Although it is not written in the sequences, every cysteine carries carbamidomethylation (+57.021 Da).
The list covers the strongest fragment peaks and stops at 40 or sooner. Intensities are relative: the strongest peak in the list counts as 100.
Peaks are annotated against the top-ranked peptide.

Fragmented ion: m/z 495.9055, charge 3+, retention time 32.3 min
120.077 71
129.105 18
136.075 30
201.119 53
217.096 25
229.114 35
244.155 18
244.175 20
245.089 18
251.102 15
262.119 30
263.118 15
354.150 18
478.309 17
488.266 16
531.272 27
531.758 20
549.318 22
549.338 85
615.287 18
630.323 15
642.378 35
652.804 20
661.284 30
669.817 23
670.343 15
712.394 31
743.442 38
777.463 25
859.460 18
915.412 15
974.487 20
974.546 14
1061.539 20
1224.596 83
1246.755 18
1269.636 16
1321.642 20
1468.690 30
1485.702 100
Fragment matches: 712.39 y6+, 859.46 y7+, 974.49 y8+, 1061.54 y9+, 531.27 y9++, 1224.60 y10+, 669.82 y11++, 262.12 b2+, 245.09 b2-NH3+, 661.28 b11-H2O++, 1485.70 precursor+, 136.08 immonium Y
Putative IDs:
1. FNYSDFSHELVK - 99%
Modified residues: none | Error: +0.7 ppm | Intensity explained: 37% | Observed mass: 1484.695 Da

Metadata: The specimen is from Schistosoma haematobium. Recorded for this sample: strain: Egyptian strain. The enzyme used for digestion was trypsin. MS instrument: TripleTOF 5600.